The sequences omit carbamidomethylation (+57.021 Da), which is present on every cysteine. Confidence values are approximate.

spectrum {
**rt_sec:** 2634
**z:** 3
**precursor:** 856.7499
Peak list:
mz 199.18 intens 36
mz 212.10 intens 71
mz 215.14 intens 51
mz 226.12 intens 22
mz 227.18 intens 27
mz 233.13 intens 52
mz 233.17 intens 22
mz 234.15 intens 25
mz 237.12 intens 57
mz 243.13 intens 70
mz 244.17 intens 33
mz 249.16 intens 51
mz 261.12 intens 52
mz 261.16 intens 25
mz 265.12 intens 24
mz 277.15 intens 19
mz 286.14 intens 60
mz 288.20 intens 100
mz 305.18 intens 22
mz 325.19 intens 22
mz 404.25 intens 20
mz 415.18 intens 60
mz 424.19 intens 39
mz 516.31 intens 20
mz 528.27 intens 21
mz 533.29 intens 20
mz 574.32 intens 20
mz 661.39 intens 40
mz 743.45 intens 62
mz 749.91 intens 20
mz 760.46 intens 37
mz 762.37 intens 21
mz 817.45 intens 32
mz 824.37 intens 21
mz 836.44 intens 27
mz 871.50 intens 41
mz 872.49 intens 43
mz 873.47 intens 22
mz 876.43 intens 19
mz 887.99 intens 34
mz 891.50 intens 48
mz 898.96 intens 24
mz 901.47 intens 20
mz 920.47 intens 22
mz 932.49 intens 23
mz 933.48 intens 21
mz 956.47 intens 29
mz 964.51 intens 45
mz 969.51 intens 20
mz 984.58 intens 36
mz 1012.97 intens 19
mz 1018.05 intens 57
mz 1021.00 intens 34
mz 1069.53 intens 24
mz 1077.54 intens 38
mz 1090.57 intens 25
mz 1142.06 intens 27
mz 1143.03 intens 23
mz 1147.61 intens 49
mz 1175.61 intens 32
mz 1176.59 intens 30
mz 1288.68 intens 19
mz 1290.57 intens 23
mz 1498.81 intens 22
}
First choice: [Carbamyl]-EIELEDKFENMGAQMVKEVASK
Probability: 90%
Alternatives: -
Elemental formula: C109H178N28O39S2; Calculated monoisotopic mass: 2567.2247 Da; Share of listed intensity explained: 30%; Cleavages seen: 15 of 21; Precursor neutral mass: 2567.228 Da
Peak identities:
| m/z | ion |
|---|---|
| 234.15 | y2 +SK |
| 305.18 | y3 +A |
| 404.25 | y4 +V |
| 533.29 | y5 +E |
| 661.39 | y6 +K |
| 760.46 | y7 +V |
| 891.50 | y8 +M |
| 1090.57 | y10 +AQ |
| 1147.61 | y11 +G |
| 574.32 | y11 2+ |
| 898.96 | y16 2+ |
| 956.47 | y17 2+ +D |
| 1021.00 | y18 2+ +E |
| 1077.54 | y19 2+ +L |
| 1142.06 | y20 2+ +E |
| 286.14 | b2 +[Carbamyl]-EI |
| 415.18 | b3 +E |
| 528.27 | b4 +L |
| 1290.57 | b10 |
| 873.47 | y8-H2O |

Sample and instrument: The sample was digested using trypsin. MS/MS on Q Exactive, fragmentation by HCD.